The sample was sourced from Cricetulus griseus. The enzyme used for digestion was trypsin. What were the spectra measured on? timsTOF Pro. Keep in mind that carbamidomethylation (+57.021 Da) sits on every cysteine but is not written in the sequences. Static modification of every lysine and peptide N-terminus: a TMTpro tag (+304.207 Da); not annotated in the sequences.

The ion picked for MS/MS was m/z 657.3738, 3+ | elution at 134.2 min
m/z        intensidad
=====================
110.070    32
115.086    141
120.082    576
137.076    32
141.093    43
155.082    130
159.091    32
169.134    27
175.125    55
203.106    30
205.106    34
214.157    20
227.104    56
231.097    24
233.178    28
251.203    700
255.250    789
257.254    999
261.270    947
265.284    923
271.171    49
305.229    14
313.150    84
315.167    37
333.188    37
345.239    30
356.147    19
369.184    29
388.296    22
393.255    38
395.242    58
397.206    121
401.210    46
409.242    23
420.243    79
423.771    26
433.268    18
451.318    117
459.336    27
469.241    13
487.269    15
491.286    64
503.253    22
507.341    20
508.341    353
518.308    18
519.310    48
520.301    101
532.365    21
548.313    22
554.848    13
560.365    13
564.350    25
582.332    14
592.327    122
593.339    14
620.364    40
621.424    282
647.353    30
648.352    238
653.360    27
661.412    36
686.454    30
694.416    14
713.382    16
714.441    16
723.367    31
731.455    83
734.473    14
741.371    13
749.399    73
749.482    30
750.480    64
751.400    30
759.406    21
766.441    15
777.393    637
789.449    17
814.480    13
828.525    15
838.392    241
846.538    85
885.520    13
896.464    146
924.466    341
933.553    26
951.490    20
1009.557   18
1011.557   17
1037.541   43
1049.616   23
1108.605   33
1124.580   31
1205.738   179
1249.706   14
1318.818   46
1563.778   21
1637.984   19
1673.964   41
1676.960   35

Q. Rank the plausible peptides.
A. DVEEFLSPQLGK, probability 99%

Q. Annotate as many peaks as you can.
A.
120.08 Imm-F
313.15 internal SPQ
420.24 b1
423.77 y5(2+)
451.32 y1
508.34 y2
519.31 b2
620.36 a3
621.42 y3
648.35 b3
749.40 a4
749.48 y4
777.39 b4
846.54 y5
896.46 a5
924.47 b5
1009.56 a6
1037.54 b6
1124.58 b7

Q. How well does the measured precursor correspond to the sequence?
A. A theoretical m/z of 657.3745 puts the error at -1.1 ppm.